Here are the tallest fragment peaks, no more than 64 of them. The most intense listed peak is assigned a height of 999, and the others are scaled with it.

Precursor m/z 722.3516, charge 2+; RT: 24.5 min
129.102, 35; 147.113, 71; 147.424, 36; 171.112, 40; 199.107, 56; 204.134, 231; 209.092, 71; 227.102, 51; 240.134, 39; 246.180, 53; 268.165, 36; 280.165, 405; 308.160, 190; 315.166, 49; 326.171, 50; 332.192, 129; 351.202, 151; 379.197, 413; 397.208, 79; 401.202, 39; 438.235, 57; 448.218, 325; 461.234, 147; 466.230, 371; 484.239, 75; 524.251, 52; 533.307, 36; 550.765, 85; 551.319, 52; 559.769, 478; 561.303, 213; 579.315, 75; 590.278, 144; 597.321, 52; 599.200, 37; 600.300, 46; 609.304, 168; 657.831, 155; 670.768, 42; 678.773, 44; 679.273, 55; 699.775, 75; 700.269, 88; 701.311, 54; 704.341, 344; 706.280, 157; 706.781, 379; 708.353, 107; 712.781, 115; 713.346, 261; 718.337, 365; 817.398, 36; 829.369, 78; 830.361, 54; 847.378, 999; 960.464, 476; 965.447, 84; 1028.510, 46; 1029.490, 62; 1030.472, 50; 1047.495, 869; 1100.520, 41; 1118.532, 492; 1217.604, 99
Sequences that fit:
1. EPVASLEQEEQGK [confident]
Molecular formula: C60H98N16O25
Calculated mass: 1442.6889 Da
Measured neutral mass: 1442.689 Da
Order not fixed by the main ion series: none
Peaks accounted for: 129.102 y(1)-H2O+, 147.113 y(1)+, 171.112 internal VA, 199.107 a(2)+, 204.134 y(2)+, 209.092 b(2)-H2O+, 227.102 b(2)+, 268.165 internal PVA, 308.160 b(3)-H2O+, 315.166 y(3)-NH3+, 326.171 b(3)+, 332.192 y(3)+, 379.197 b(4)-H2O+, 397.208 b(4)+, 401.202 internal ASLE, 461.234 y(4)+, 466.230 b(5)-H2O+, 484.239 b(5)+, 524.251 y(9)++, 550.765 y(10)-H2O++, 559.769 y(10)++, 579.315 b(6)-H2O+, 590.278 y(5)+, 597.321 b(6)+, 600.300 y(11)-H2O++, 609.304 y(11)++, 657.831 y(12)++, 701.311 y(6)-NH3+, 708.353 b(7)-H2O+, 713.346 precursor-H2O++, 718.337 y(6)+, 829.369 y(7)-H2O+, 847.378 y(7)+, 960.464 y(8)+, 1029.490 y(9)-H2O+, 1030.472 y(9)-NH3+, 1047.495 y(9)+, 1100.520 y(10)-H2O+, 1118.532 y(10)+, 1217.604 y(11)+

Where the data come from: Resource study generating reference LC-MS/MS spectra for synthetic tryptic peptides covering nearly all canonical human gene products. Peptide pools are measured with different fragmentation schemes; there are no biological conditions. The sample: run type: standard. Fragmented using HCD. These are synthetic peptides, not a digest.